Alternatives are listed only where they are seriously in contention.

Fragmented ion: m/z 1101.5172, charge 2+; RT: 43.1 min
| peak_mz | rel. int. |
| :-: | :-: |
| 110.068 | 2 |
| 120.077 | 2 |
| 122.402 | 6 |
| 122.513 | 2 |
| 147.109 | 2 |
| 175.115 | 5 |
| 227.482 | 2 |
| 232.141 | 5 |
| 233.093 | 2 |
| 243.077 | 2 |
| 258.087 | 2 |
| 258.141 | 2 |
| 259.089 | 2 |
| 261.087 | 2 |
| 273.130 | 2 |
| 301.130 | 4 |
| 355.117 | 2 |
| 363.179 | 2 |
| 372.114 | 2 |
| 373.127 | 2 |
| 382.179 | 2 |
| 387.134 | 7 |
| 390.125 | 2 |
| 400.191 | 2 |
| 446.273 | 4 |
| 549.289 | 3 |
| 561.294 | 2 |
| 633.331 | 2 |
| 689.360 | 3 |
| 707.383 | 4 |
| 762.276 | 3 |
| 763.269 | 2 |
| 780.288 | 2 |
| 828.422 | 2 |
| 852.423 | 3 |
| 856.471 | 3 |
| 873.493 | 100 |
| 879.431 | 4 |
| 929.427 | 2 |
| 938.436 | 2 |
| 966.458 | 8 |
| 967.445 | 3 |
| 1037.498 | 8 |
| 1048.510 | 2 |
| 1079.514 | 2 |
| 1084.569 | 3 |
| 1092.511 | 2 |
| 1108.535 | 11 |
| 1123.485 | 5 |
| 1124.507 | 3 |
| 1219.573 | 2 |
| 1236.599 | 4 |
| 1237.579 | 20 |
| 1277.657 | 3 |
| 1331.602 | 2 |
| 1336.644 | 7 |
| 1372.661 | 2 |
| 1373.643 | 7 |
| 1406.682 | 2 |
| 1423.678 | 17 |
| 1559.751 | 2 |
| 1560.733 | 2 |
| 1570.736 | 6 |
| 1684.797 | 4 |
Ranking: {"LSGAQADWHIEDGDSIQFGR": "90%"}
Elemental formula: C95H140N28O33; Monoisotopic mass: 2201.0138 Da; Share of listed intensity explained: 15%; Cleavages seen: 8 of 19; Taxon: Bos taurus
Identified fragments: 232.14: y2; 258.14: b3; 689.36: y6-18; 707.38: y6; 879.43: y8; 966.46: b9; 1079.51: b10; 1092.51: precursor-18^2; 1123.49: y10; 1219.57: y11-17; 1236.60: y11; 1373.64: y12; 1559.75: y13
Likely co-fragmented peptide: EMEENFSVEAANYQDTIGR, 2+, precursor 1101.98. Ions: 446.27: y4; 780.29: b6; 852.42: y7; 1037.50: y9; 1108.54: y10; 1237.58: y11; 1336.64: y12; 1423.68: y13; 1684.80: y15

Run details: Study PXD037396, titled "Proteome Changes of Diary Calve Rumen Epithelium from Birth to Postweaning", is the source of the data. Derived from Bos taurus. Sample details: strain: Holstein; material: rumen epithelium. The sample was digested using trypsin. The spectra come from Q Exactive HF, and fragmentation was by HCD.